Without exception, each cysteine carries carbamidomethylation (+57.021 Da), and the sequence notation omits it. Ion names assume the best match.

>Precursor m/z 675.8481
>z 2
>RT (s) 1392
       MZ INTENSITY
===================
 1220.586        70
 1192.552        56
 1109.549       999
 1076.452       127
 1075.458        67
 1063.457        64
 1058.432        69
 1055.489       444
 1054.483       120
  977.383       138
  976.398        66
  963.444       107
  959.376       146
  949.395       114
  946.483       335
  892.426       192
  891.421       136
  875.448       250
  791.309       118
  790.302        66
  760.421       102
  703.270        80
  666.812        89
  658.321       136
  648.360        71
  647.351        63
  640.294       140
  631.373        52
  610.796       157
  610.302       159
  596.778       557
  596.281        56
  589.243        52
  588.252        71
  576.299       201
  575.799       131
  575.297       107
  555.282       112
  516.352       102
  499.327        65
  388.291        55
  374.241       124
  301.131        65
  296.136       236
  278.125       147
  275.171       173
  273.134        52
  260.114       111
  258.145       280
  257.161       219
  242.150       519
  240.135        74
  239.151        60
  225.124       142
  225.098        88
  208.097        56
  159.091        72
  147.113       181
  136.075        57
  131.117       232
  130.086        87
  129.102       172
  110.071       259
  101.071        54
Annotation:
| m/z | ion |
|---|---|
| 101.071 | imm. Q |
| 129.102 | y1-H2O |
| 130.086 | y1-NH3 |
| 136.075 | imm. Y |
| 147.113 | y1 |
| 225.124 | b2-NH3 |
| 242.150 | b2 |
| 388.291 | y3 |
| 499.327 | y4-NH3 |
| 516.352 | y4 |
| 555.282 | y9 2+ |
| 610.302 | y10-H2O 2+ |
| 610.796 | y10-NH3 2+ |
| 631.373 | y5 |
| 760.421 | y6 |
| 875.448 | y7 |
| 946.483 | y8 |
| 1109.549 | y9 |
| 1220.586 | y10-NH3 |
Peptide call: LQYADEDQKLK (confident, 99%)
Theoretical neutral mass: 1349.6827 Da; Mass error: -0.8 ppm; Backbone bonds with an ion: 8 of 10; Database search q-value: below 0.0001; Protein: RNA helicase (DDX3X, A0A125YSI7); Protein's organism: Toxoplasma gondii; Observed mass: 1349.682 Da
Probable second peptide in the scan: ASHYEDSWVQK/2 at m/z 675.31, with y2 275.171, b3 296.136, y3 374.241, y5 647.351, b6 703.270, b7 790.302, y7 891.421, y8 1054.483

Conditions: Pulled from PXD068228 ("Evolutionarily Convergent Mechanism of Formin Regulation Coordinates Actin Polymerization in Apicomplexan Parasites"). The material is from Toxoplasma gondii ME49. The sample: strain: ME49; extract: in-gel tryptic digest. Digestion protease: trypsin. Source instrument: Orbitrap Eclipse.